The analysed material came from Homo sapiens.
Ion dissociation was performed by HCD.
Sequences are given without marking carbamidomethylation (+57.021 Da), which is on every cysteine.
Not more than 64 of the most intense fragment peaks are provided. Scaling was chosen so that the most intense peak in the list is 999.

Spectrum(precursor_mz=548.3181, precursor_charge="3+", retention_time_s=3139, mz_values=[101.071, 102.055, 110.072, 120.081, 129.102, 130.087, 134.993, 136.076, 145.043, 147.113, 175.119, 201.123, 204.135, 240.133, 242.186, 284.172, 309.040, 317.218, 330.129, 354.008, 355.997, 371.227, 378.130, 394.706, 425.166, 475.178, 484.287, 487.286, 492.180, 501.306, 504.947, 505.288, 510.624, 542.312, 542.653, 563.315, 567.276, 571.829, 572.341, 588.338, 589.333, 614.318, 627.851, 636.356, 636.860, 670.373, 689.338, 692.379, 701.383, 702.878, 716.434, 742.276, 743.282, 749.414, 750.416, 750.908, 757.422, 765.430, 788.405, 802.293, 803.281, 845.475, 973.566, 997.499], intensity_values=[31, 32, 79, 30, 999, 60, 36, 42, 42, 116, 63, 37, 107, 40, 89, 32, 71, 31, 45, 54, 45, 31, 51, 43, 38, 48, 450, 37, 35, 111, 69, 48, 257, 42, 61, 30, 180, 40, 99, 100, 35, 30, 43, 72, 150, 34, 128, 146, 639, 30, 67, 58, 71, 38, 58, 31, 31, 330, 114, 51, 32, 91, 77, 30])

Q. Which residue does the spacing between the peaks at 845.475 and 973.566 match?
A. Subtraction gives 128.091, which matches the residue mass of lysine (K) (128.095).

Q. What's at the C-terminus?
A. Lysine [K].

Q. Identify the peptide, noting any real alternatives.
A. IKEEAVKEKSPSLGK
Reliability: 0.99

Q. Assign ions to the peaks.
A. 147.11 (y1) | 204.14 (y2) | 317.22 (y3) | 501.31 (y5) | 588.34 (y6) | 716.43 (y7) | 845.48 (y8) | 973.57 (y9) | 487.29 (y9++) | 572.34 (y11++) | 636.86 (y12++) | 701.38 (y13++) | 765.43 (y14++) | 510.62 (y14+++) | 242.19 (b2) | 371.23 (b3) | 670.37 (b6) | 571.83 (b10++) | 129.10 (y1-H2O) | 130.09 (y1-NH3) | 627.85 (y12-H2O++) | 692.38 (y13-H2O++) | 563.32 (b10-NH3++) | 542.31 (p-H2O+++) | 330.13 (int(EEA)) | 102.06 (immonium E)